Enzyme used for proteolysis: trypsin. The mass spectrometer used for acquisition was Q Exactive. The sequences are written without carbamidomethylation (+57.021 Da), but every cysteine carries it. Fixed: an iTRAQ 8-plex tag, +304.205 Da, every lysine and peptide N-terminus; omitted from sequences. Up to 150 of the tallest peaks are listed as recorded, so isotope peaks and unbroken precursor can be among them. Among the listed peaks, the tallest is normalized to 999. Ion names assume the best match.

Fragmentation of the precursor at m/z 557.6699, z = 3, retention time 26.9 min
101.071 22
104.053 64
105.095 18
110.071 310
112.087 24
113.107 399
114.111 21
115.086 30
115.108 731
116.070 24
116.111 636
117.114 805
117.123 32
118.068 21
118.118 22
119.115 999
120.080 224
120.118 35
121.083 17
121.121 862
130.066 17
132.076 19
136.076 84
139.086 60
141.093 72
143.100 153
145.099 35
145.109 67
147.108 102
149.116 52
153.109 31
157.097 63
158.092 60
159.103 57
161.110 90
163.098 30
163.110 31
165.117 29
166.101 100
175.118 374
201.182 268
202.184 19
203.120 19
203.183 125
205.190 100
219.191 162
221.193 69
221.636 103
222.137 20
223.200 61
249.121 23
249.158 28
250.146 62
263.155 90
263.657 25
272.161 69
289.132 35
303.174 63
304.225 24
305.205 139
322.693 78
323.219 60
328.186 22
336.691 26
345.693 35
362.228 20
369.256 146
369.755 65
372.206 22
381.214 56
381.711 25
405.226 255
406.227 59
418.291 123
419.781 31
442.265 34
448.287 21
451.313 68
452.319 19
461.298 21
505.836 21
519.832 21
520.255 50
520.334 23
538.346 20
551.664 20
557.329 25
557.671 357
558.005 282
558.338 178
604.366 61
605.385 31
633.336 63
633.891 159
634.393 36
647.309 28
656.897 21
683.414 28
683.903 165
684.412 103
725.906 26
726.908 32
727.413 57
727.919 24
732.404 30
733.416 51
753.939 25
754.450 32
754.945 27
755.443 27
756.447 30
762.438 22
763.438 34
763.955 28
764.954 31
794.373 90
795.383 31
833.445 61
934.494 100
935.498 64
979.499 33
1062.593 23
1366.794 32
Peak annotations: 119.115 reporter, 121.121 reporter, 117.114 reporter, 115.108 reporter, 116.111 reporter, 113.107 reporter, 175.118 y1+, 557.671 p+++, 558.005 p+++ isotope, 405.226 y3+, 558.338 p+++ 2nd isotope, 633.891 b6++, 369.256 b1++, 934.494 y8+, 369.755 b1++ isotope, 935.498 y8+ isotope, 104.053 immonium M, 633.336 y5+, 833.445 y7+, 158.092 y1-NH3+, 406.227 y3+ isotope, 520.255 y4+, 634.393 b6++ isotope, 120.118 reporter, 289.132 y2-NH3+, 117.123 reporter, 419.781 b2++, 732.404 y6+, 112.087 immonium R-NH3, 520.334 b4++ isotope, 328.186 VLD internal, 118.118 reporter, 519.832 b4++, 114.111 reporter, 461.298 b3-H2O++, 551.664 p-H2O+++, 203.120 y3++
Assignment: KTTVLDVMR (prob. 90%)
Mods: only the fixed ones; Molecular formula: C59[13C]14H131N19[15N]2O20S; Calculated monoisotopic mass: 1670.0010 Da; Matched intensity: 59%; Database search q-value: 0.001; Measured neutral mass: 1669.988 Da